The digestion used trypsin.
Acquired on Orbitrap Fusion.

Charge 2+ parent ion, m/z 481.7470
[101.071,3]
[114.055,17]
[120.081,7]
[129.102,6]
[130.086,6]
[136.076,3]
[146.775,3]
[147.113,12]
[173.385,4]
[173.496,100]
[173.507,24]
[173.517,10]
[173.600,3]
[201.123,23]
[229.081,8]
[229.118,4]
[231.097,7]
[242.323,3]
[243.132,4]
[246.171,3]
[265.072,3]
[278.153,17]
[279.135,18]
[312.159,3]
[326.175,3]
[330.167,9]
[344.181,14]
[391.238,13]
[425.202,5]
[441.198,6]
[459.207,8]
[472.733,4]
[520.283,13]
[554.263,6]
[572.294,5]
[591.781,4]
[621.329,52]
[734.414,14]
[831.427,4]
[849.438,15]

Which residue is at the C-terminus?
Lysine (K).

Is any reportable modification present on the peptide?
Yes. Present: acetylation on the N-terminus.

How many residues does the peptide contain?
Its length is 8 residues.

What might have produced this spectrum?
[Acetyl]-ADLTELMK - firm

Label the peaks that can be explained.
b1 at 114.06 | y1-H2O at 129.10 | y1-NH3 at 130.09 | y1 at 147.11 | b2 at 229.08 | y2 at 278.15 | internal-DLT at 330.17 | internal-LTE at 344.18 | y3 at 391.24 | b4-H2O at 425.20 | internal-DLTE at 459.21 | precursor-H2O++ at 472.73 | y4 at 520.28 | y5 at 621.33 | y6 at 734.41 | y7-H2O at 831.43 | y7 at 849.44